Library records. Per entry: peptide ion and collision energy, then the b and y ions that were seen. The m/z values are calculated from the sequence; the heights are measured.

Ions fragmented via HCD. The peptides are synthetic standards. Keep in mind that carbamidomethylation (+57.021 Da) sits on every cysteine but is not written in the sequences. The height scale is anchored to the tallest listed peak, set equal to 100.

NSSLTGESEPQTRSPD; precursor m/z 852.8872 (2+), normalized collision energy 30
202.082	39	b2
231.098	53	y2
289.114	14	b3
318.130	11	y3
402.198	5	b4
474.231	11	y4
503.246	8	b5
560.267	3	b6
575.278	15	y5
689.310	5	b7
703.337	4	y6
786.368	2	b15 2+
800.390	100	y7
905.385	2	b9
929.432	15	y8
1016.464	39	y9
1145.507	12	y10
1202.528	49	y11
1303.576	52	y12
1387.645	3	b13
1416.660	8	y13
1474.677	4	b14
1503.692	3	y14

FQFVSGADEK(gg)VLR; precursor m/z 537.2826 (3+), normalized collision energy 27
175.119	22	y1
276.134	100	b2
288.203	20	y2
315.208	5	y4 2+
379.730	5	y5 2+
387.271	26	y3
423.203	17	b3
437.243	11	y6 2+
472.762	6	y7 2+
501.272	15	y8 2+
522.271	5	b4
544.788	77	y9 2+
594.323	29	y10 2+
609.303	1	b5
629.409	14	y4
667.857	67	y11 2+
731.886	5	y12 2+
737.362	2	b7
758.452	8	y5
852.389	1	b8
873.479	13	y6
944.516	5	y7
1001.537	11	y8
1088.569	39	y9
1187.638	2	y10

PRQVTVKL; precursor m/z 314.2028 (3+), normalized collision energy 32
127.584	1	b2 2+
132.102	17	y1
191.614	13	b3 2+
241.148	3	b4 2+
254.161	100	b2
260.197	52	y2
291.672	3	b5 2+
359.265	6	y3
382.220	46	b3
405.253	2	b7 2+
460.313	5	y4
481.288	14	b4
582.336	17	b5
681.404	4	b6

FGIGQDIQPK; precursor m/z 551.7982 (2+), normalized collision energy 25
147.113	2	y1
205.097	21	b2
244.166	41	y2
318.181	13	b3
364.701	3	y6 2+
372.224	9	y3
375.203	6	b4
393.211	2	y7 2+
449.753	30	y8 2+
478.264	6	y9 2+
485.308	10	y4
503.261	4	b5
600.335	17	y5
618.288	4	b6
728.394	15	y6
731.372	3	b7
785.415	100	y7
859.431	9	b8
898.499	13	y8
955.521	20	y9

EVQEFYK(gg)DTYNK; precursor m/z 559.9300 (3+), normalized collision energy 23
147.113	7	y1
229.118	12	b2
261.156	12	y2
263.137	3	y4 2+
320.650	2	y5 2+
357.177	4	b3
424.219	22	y3
441.719	100	y6 2+
486.219	3	b4
519.748	1	b7 2+
523.251	90	y7 2+
525.267	26	y4
596.785	70	y8 2+
633.288	5	b5
640.294	90	y5
661.307	63	y9 2+
725.336	58	y10 2+
774.870	5	y11 2+
796.351	3	b6
882.432	12	y6
1045.495	5	y7
1192.563	3	y8

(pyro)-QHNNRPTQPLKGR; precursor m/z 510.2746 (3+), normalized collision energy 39
175.119	18	y1
232.140	11	y2
249.098	65	b2
285.690	16	y5 2+
317.146	19	b5 2+
360.235	29	y3
363.141	16	b3
365.673	4	b6 2+
416.196	16	b7 2+
448.769	2	y8 2+
473.319	23	y4
477.184	4	b4
480.226	9	b8 2+
526.820	8	y9 2+
570.372	100	y5
583.841	20	y10 2+
633.285	13	b5
640.863	47	y11 2+
698.431	5	y6
799.478	4	y7
831.386	7	b7
896.531	18	y8
959.444	9	b8

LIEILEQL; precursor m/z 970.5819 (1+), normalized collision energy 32
132.102	1	y1
227.175	36	b2
260.160	11	y2
356.218	100	b3
389.203	3	y3
469.302	40	b4
502.287	2	y4
582.386	7	b5
615.371	2	y5
711.429	5	b6
839.487	1	b7

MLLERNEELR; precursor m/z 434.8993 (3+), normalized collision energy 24
175.119	1	y1
245.132	7	b2
288.203	5	y2
408.720	2	y6 2+
473.241	10	y7 2+
529.783	100	y8 2+
586.325	57	y9 2+

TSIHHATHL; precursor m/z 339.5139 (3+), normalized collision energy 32
132.102	21	y1
189.087	14	b2
269.161	100	y2
289.656	31	y5 2+
358.185	73	y6 2+
370.208	51	y3
374.690	3	b7 2+
439.230	4	b4
441.246	49	y4
458.243	7	y8 2+
576.289	3	b5
578.305	82	y5
647.326	14	b6
715.363	22	y6

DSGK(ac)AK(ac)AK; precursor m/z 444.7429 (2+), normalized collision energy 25
147.113	21	y1
203.066	32	b2
218.150	19	y2
315.203	8	y5 2+
343.713	43	y6 2+
387.229	29	y7 2+
388.255	25	y3
430.193	12	b4
459.293	100	y4
501.230	7	b5
629.398	23	y5
671.336	2	b6
686.420	82	y6
742.373	2	b7

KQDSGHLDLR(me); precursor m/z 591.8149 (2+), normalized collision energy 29
189.135	17	y1
302.219	100	y2
372.188	9	b3
417.246	3	y3
463.738	3	y8 2+
527.767	23	y9 2+
653.300	3	b6
667.389	4	y5
724.410	5	y6
811.442	27	y7
881.411	62	b8
926.469	42	y8
994.495	3	b9
1054.528	18	y9

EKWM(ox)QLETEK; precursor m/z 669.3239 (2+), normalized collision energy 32
147.113	73	y1
258.145	62	b2
276.155	36	y2
377.203	91	y3
444.224	51	b3
506.246	60	y4
531.750	2	b8 2+
540.755	18	y8 2+
591.260	9	b4
604.803	49	y9 2+
619.330	67	y5
719.318	7	b5
747.388	60	y6
832.402	9	b6
894.424	76	y7
961.445	9	b7
1062.492	13	b8
1080.503	100	y8
1191.535	4	b9